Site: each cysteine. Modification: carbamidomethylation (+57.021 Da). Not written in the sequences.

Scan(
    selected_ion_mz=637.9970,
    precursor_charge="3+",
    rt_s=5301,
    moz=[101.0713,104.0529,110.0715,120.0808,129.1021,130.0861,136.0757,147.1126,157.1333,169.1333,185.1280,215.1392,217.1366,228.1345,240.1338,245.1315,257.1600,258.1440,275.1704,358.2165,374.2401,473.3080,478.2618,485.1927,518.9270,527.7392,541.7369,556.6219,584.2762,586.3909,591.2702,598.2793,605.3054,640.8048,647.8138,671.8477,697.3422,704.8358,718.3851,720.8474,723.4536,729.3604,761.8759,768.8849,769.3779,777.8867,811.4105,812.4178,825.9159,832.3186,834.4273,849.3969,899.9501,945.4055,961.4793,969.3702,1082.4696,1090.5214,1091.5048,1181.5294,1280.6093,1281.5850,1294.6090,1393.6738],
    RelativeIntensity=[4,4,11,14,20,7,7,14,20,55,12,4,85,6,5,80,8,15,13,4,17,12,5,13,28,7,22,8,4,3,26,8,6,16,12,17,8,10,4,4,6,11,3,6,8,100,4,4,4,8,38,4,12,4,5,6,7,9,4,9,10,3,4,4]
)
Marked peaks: 777.8867 (y13²⁺), 217.1366 (a2), 245.1315 (b2), 834.4273 (y14²⁺), 518.9270 (y13³⁺), 129.1021 (y1-H2O), 374.2401 (y3), 671.8477 (y11²⁺), 258.1440 (y2-NH3), 147.1126 (y1), 275.1704 (y2), 899.9501 (y15²⁺), 473.3080 (y4), 110.0715 (immonium H), 729.3604 (y12²⁺), 257.1600 (y2-H2O), 556.6219 (y14³⁺), 769.3779 (y13-NH3²⁺), 130.0861 (y1-NH3), 768.8849 (y13-H2O²⁺), 228.1345 (internal VQ), 723.4536 (y6), 358.2165 (b3), 825.9159 (y14-NH3²⁺), 101.0713 (immonium Q), 720.8474 (y12-NH3²⁺), 104.0529 (immonium M), 586.3909 (y5)
Candidate peptides:
1. LMLPDTCRSDHIVVQK 99%
Calculated mass: 1910.9706 Da | Precursor error: -0.8 ppm | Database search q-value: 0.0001 | Protein match: AP-3 complex subunit beta-2 (AP3B2, Q13367) | Location: 999-1014 | Taxon: Homo sapiens | Neutral mass: 1910.969 Da

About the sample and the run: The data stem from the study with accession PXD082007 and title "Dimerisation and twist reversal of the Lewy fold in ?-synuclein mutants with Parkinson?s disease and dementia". Sampled organism(s): Homo sapiens. Sample conditions: material: brain; extract: sarkosyl-insoluble fraction; method: label-free LC-MS/MS, Q Exactive Plus. The digest was prepared with trypsin. Fragmentation mode: HCD.